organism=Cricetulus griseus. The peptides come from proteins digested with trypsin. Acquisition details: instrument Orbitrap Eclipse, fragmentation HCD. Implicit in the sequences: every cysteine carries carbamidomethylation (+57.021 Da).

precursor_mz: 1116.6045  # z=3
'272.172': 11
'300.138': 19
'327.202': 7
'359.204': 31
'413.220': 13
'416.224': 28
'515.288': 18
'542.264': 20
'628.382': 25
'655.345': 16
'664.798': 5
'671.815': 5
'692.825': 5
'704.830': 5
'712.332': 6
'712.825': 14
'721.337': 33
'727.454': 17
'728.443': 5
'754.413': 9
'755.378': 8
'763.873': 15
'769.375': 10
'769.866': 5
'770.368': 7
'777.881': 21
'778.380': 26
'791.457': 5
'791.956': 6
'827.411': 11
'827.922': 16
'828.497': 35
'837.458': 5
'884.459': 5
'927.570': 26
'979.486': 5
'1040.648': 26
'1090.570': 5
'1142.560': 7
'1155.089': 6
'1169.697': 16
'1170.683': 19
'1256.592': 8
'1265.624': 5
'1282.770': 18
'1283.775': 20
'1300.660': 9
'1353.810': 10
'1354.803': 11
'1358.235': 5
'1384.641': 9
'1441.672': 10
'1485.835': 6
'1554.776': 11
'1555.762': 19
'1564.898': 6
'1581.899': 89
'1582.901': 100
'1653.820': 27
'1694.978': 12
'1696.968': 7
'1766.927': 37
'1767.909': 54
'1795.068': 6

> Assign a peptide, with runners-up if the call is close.
VNLIGEHTDYNQGLVLPMALELVTVLVGSPR
Confidence: almost certain, 99%

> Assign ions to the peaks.
y2 272.17 | int(PMA) 300.14 | b3 327.20 | y3 359.20 | int(LPMA) 413.22 | y4 416.22 | y5 515.29 | int(PMALE) 542.26 | y6 628.38 | int(PMALEL) 655.35 | b12^2 692.83 | b13-18^2 712.33 | b13-17^2 712.83 | b13^2 721.34 | y7 727.45 | b14-17^2 769.38 | b14^2 777.88 | b14^2 M+1 778.38 | y15^2 791.46 | y15^2 M+1 791.96 | b15^2 827.41 | y8 828.50 | y9 927.57 | b9 979.49 | y10 1040.65 | b10 1142.56 | y11 1169.70 | b11 1256.59 | y12 1282.77 | y12 M+1 1283.78 | y13 1353.81 | y13 M+1 1354.80 | b12 1384.64 | b13 1441.67 | b14 1554.78 | y15-17 1564.90 | y15 1581.90 | y15 M+1 1582.90 | b15 1653.82 | y16 1694.98 | b16 1766.93

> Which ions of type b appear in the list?
b3, b9, b10, b11, b12, b13, b14, b15 and b16.

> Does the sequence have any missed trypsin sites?
None.

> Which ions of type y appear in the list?
y2, y3, y4, y5, y6, y7, y8, y9, y10, y11, y12, y13, y15 and y16.